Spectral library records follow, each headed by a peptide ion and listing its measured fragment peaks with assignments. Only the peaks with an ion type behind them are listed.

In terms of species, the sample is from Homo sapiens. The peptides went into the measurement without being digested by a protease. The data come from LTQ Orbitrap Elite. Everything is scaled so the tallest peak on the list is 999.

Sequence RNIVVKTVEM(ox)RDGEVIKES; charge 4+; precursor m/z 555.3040
483.304;136 <b4>,539.303;774 <precursor-CH4SO++++>,539.554;999 <precursor-CH4SO++++ M+1>,581.647;136 <b15+++>,582.373;276 <b5>,590.289;109 <y10++>,
619.343;157 <b16+++>,654.809;138 <y11++>,655.311;149 <y11++ M+1>,662.040;186 <b17+++>,704.345;162 <y12++>,710.468;220 <b6>,
754.868;214 <y13++>,871.966;103 <b15++>,928.508;147 <b16++>
Confidence: 99%

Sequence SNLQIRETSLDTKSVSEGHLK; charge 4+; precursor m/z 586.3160
202.083;60 <b2>,315.167;72 <b3>,426.199;85 <b4-NH3>,443.226;26 <b4>,471.754;38 <b8++>,501.268;38 <y14+++>,
506.265;26 <b9-H2O++>,515.271;28 <b9++>,534.297;26 <y10-H2O++>,536.045;51 <y19++++>,536.297;69 <y19++++ M+1>,539.283;32 <b5-NH3>,
543.302;246 <y10++>,596.316;178 <y16+++>,600.816;160 <y11++>,629.327;39 <b11++>,634.011;490 <y17+++>,657.358;173 <y12++>,
670.354;56 <y6>,676.697;637 <y18+++>,700.874;285 <y13++>,714.392;999 <y19+++>,751.399;68 <y14++>,815.920;52 <y15++>,
856.455;41 <y8>
Confidence: 99%

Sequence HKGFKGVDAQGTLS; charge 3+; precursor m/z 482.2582
201.124;11 <y2-H2O>,219.134;23 <y2>,299.677;11 <b5++>,377.722;16 <b7++>,435.236;33 <b8++>,470.250;137 <b4>,
534.784;41 <b10++>,563.295;22 <b11++>,581.300;21 <y12-H2O++>,604.813;171 <b12-H2O++>,613.819;360 <b12++>,645.347;10 <y13-H2O++>,
661.356;41 <b13-H2O++>,670.361;999 <b13++>
Confidence: 99%